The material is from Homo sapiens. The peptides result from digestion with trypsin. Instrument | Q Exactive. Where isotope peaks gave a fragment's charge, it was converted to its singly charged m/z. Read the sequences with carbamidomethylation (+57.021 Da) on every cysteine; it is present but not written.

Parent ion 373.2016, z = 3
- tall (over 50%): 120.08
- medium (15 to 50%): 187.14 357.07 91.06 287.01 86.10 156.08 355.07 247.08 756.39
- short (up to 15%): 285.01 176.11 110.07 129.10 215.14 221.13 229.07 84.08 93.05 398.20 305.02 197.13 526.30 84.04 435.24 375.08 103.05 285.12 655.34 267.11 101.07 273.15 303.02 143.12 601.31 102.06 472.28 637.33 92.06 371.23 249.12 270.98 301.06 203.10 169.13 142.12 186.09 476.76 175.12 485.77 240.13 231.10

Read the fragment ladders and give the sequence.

From precursor m/z 373.2016 and charge 3+, the neutral mass comes to 1116.583 Da.

y-ion ladder, read starting at the C-terminus, from H2O plus a proton (19.018):
y1 156.08: +137.06 = H
y2 285.12: +129.04 = E
y3 398.20: +113.08 = L/I
y4 526.30: +128.10 = K
y5 655.34: +129.04 = E
y6 756.39: +101.05 = T
From the last y ion to the whole peptide (MH+): 361.20 = an unassigned stretch

Sequence with mass gaps: <gap 361.20>TEKLEH. Leu and Ile weigh the same, so both are written L.

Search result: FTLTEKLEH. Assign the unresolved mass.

FTL accounts for the 361.20 gap (calc. 361.200).
Total: 1116.582 Da calculated, 1116.583 Da from the precursor.

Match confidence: near certain, 99%
Fragment ions: 156.08: y1, 285.12: y2, 398.20: y3, 526.30: y4, 655.34: y5, 756.39: y6, 435.24: y7++, 485.77: y8++, 249.12: b2, 267.11: y2-H2O, 637.33: y5-H2O, 476.76: y8-H2O++, 221.13: a2, 187.14: TL-CO internal, 197.13: TL-H2O internal, 203.10: TE-CO internal, 215.14: TL internal, 231.10: TE internal, 371.23: EKL internal, 472.28: LTEK internal, 84.04: E-H2O immonium, 84.08: K-NH3 immonium, 86.10: L/I immonium, 102.06: E immonium, 110.07: H immonium, 120.08: F immonium